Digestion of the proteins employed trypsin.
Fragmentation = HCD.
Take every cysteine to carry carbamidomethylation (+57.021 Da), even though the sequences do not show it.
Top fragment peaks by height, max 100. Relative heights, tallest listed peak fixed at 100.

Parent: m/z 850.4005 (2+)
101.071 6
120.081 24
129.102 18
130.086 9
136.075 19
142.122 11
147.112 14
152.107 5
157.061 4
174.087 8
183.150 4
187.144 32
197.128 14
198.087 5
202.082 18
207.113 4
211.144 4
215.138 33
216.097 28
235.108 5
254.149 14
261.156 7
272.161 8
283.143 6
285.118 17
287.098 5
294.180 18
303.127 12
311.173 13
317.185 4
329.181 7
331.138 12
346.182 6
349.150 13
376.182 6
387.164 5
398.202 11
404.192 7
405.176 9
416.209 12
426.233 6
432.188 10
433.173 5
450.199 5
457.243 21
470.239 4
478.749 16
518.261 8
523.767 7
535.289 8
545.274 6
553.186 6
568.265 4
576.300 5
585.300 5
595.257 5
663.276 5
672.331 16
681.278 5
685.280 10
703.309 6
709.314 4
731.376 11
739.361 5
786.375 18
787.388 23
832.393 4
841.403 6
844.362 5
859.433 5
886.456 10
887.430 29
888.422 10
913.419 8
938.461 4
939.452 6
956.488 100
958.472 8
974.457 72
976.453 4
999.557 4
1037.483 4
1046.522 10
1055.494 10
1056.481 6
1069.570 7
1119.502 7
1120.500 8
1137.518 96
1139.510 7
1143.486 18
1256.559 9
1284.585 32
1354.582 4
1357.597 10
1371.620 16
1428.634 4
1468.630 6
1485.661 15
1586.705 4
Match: ITNSFYSTNSQYFK
Conf.: very high, 99%
Chemical formula: C78H110N18O25 | Precursor mass error: -1.5 ppm | Explained intensity: 58% | Cleavages seen: 13 of 13 | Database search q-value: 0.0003 | Precursor neutral mass: 1698.786 Da
Fragment annotation:
ion	m/z
y1	147.11
y2	294.18
y3	457.24
y4	585.30
y5	672.33
y6	786.38
y7	887.43
y8	974.46
y9	1137.52
y10	1284.59
y11	1371.62
y12	1485.66
y13	1586.71
b2	215.14
b3	329.18
b4	416.21
y1-H2O	129.10
y1-NH3	130.09
y9-H2O	1119.50
y9-NH3	1120.50
y11-NH3	1354.58
y12-NH3	1468.63
b2-H2O	197.13
b3-H2O	311.17
b4-H2O	398.20
b5-H2O	545.27
b6-NH3	709.31
a2	187.14
internal-NS-CO	174.09
internal-TN-H2O	198.09
internal-NS	202.08
internal-SF-CO	207.11
internal-TN	216.10
internal-SF	235.11
internal-TNS-H2O	285.12
internal-TNS	303.13
internal-NSF-H2O	331.14
internal-NSF	349.15
internal-TNSF	450.20
imm(Q)	101.07
imm(F)	120.08
imm(Y)	136.08